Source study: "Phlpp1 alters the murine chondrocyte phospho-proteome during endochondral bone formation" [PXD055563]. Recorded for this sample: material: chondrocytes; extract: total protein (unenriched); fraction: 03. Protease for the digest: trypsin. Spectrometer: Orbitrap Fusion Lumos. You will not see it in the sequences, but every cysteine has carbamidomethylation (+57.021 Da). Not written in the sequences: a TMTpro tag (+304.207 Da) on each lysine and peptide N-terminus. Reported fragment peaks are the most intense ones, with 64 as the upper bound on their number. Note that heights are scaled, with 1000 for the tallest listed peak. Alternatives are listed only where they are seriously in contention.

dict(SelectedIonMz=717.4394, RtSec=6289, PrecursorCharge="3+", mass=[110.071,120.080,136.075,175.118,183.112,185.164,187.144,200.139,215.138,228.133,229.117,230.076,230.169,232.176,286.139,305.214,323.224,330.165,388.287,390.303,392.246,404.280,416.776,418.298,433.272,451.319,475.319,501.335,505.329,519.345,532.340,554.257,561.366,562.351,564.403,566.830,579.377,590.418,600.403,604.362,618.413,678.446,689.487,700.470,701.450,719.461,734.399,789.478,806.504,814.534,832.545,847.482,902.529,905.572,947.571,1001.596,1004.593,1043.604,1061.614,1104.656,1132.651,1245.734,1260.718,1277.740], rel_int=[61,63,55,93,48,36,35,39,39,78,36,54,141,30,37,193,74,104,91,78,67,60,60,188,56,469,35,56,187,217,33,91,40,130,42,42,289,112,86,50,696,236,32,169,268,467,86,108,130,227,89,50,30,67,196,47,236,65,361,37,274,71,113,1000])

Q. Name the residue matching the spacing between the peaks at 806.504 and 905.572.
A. The gap equals 99.068 and corresponds to valine (V), which has a residue mass of 99.068.

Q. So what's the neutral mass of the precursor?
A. With 1.00728 as the proton mass, (m/z − 1.00728) × 3 = 2149.296 Da.

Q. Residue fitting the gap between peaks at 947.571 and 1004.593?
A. That is a gap of 57.022, so it matches glycine (G) (residue mass 57.021).

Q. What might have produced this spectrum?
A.
1. SIITLDGGALVQVQK, 99%

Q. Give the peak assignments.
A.
618.413,b3
451.319,y1
719.461,b4
1061.614,b8
579.377,y2
1132.651,b9
701.450,b4-H2O
1004.593,b7
678.446,y3
814.534,b5-H2O
947.571,b6
305.214,whole tag
505.329,b2
806.504,y4
562.351,y2-NH3
590.418,a3
789.478,y4-NH3
330.165,TLD internal
832.545,b5
600.403,b3-H2O
228.133,VQ internal
1245.734,b10
392.246,b1
905.572,y5
1043.604,b8-H2O
230.076,DGG internal
561.366,y2-H2O
215.138,IT internal
200.139,VQ-CO internal
286.139,LDG internal
1104.656,a9
229.117,LD internal
187.144,IT-CO internal

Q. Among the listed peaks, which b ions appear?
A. b1, b2, b3, b4, b5, b6, b7, b8, b9 and b10.

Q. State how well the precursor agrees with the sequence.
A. Compared with the calculated m/z (717.4395), the error amounts to -0.2 ppm.